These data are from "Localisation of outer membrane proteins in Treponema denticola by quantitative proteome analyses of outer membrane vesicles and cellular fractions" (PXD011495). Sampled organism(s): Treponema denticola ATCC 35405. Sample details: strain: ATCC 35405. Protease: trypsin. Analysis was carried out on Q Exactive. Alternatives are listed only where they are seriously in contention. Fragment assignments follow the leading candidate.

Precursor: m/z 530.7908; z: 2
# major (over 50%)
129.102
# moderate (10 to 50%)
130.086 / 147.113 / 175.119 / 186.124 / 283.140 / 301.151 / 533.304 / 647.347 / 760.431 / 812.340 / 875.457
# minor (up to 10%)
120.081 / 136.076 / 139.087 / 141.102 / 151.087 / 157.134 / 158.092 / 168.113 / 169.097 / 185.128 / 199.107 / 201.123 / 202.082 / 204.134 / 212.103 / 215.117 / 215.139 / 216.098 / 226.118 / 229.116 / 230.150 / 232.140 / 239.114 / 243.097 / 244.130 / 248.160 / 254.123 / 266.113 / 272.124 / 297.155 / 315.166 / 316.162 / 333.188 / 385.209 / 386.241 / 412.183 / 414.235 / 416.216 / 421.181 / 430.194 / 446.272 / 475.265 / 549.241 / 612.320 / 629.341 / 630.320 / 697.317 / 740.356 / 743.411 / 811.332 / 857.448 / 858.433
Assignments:
- y1-NH3, 158.092
- b2-H2O, 168.113
- b2-NH3, 169.097
- y1, 175.119
- b2, 186.124
- internal SL, 201.123
- internal NS, 202.082
- y2-NH3, 215.117
- internal LT, 215.139
- internal DI, 229.116
- y2, 232.140
- internal KD, 244.130
- b3-H2O, 283.140
- internal INS-H2O, 297.155
- b3, 301.151
- internal INS, 315.166
- y3-NH3, 316.162
- y3, 333.188
- a4, 386.241
- b4, 414.235
- internal NSLT, 416.216
- internal DINS, 430.194
- y4, 446.272
- y5, 533.304
- y6-H2O, 629.341
- y6-NH3, 630.320
- y6, 647.347
- y7-NH3, 743.411
- y7, 760.431
- y8-H2O, 857.448
- y8-NH3, 858.433
- y8, 875.457
Best match: GKDINSLTGR, 99%
Modifications: none | Elemental formula: C43H77N15O16 | Calculated mass: 1059.5673 Da | Error: -0.2 ppm | Share of listed intensity explained: 56% | Backbone bonds with an ion: 8 of 9 | Protein's organism: Treponema denticola | Observed mass: 1059.567 Da | Stretches of unproven order: G1-K2